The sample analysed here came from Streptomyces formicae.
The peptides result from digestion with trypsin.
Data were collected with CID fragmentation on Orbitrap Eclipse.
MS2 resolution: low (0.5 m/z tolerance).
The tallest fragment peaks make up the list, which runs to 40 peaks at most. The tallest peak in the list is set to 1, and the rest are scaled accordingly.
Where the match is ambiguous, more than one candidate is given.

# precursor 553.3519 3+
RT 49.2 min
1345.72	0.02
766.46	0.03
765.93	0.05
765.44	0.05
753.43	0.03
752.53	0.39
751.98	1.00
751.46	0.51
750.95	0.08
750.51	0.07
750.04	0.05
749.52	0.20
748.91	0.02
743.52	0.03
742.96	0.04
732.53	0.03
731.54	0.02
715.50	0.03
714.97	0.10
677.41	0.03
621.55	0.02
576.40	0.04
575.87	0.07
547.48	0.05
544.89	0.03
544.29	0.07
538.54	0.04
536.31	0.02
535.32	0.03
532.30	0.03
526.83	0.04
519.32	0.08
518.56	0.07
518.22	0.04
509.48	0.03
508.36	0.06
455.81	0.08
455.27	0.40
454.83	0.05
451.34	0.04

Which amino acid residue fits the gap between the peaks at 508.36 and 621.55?
The separation is 113.19, consistent with leucine or isoleucine (L/I) at residue mass 113.08.

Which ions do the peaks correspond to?
y1 at 451.34 | y2 at 508.36 | y3 at 621.55 | y4 at 749.52 | b3++ at 455.27 | b4++ at 519.32 | b5++ at 575.87 | parent-H2O+++ at 547.48 | y2 isotope at 509.48

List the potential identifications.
{"[TMTpro]-GK[TMTpro]DQLGK[TMTpro]": "secure"}

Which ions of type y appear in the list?
y1, y2, y3 and y4.

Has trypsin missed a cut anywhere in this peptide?
1 left uncut: after K2.

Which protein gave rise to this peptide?
MucB/RseB N-terminal domain-containing protein (KY5_4729, A0A291QE18), residues 317 to 323.

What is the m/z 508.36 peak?
The ion y2 gives the peak at m/z 508.36; it corresponds to the last 2 residues (GK), charge 1+.